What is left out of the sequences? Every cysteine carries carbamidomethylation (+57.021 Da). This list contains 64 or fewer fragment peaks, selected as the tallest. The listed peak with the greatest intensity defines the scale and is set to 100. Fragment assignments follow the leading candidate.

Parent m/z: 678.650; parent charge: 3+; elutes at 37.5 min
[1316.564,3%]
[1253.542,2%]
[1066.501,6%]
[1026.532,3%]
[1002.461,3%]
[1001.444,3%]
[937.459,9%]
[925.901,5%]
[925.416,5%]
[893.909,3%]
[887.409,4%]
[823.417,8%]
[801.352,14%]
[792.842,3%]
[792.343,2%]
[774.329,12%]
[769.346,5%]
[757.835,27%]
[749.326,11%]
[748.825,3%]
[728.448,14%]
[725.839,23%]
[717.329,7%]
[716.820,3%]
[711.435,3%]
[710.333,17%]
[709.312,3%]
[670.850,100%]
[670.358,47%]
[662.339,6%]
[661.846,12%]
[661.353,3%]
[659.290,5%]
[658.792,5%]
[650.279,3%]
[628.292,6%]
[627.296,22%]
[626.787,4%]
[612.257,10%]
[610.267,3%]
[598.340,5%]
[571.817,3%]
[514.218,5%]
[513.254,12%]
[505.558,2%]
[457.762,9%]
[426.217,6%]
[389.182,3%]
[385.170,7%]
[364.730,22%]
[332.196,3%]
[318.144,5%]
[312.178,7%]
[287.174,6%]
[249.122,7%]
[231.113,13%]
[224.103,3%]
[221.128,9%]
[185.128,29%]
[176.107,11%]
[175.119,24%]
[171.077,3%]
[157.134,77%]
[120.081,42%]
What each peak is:
ion	m/z
y1 +R	175.12
y2 +H	312.18
y3 +N	426.22
y4 +S	513.25
y5 +N	627.30
y6 +M[Oxidation]	774.33
y7 +L	887.41
y8 +N	1001.44
y11 +GEE	1316.56
y11²⁺	658.79
y12²⁺ +T	709.31
y13²⁺ +P	757.84
y14²⁺ +S	801.35
y16²⁺ +FT	925.42
b2 +AI	185.13
b3 +F	332.20
y5-NH3	610.27
y6-CH4SO	710.33
y7-CH4SO	823.42
y8-CH4SO	937.46
y9-CH4SO	1066.50
y11-CH4SO²⁺	626.79
y11-NH3²⁺	650.28
y13-CH4SO²⁺	725.84
y13-H2O²⁺	748.83
y13-NH3²⁺	749.33
y14-H2O²⁺	792.34
y14-NH3²⁺	792.84
a2	157.13
int FT-CO	221.13
int FT-H2O	231.11
int FT	249.12
int PTGE	385.17
int PTGEE	514.22
immonium F	120.08
y11²⁺ 13C	659.29
Call: AIFTSPTGEENLM[Oxidation]NSNHR, probability 0.99
Mods: oxidation on M13
Formula: C84H132N26O31S
Share of listed intensity explained: 59%
From protein: Trafficking kinesin-binding protein 2 (TRAK2, O60296)
Organism: Homo sapiens

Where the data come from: Source organism: Homo sapiens. Ions fragmented via HCD.